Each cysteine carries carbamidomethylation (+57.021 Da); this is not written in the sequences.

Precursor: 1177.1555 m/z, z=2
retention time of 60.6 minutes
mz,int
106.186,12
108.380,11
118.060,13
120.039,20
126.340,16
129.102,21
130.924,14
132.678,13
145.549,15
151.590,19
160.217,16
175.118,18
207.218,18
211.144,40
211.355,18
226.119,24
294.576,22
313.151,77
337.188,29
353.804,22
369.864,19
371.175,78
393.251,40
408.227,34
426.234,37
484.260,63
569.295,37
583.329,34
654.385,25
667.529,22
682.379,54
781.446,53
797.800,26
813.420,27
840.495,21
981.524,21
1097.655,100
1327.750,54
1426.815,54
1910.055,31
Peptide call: ATASLPLCIVTEPSALAELVVAK (weak, 60%)
Assigned peaks: 1097.655: y11, 1327.750: y13, 1426.815: y14, 1910.055: y18, 654.385: b7, 129.102: y1-H2O, 226.119: b3-H2O, 313.151: b4-H2O, 426.234: b5-H2O, 371.175: PLC internal, 484.260: LPLC internal, 569.295: PSALAE internal, 583.329: PLCIV internal

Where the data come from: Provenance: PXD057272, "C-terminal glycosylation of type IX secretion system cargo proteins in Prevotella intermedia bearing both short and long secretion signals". The sample analysed here came from Prevotella intermedia ATCC 25611 = DSM 20706. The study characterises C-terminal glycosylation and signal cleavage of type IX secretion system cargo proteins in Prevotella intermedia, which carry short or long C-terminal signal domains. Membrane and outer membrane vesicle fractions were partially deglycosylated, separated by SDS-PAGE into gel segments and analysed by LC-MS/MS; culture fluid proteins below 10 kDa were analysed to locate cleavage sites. Sample details: strain: ATCC 25611; medium: brain-heart infusion and tryptic soy broth with hemin, vitamin K and cysteine; time: 24 h growth. Protease for the digest: trypsin. The data come from Orbitrap Fusion Lumos.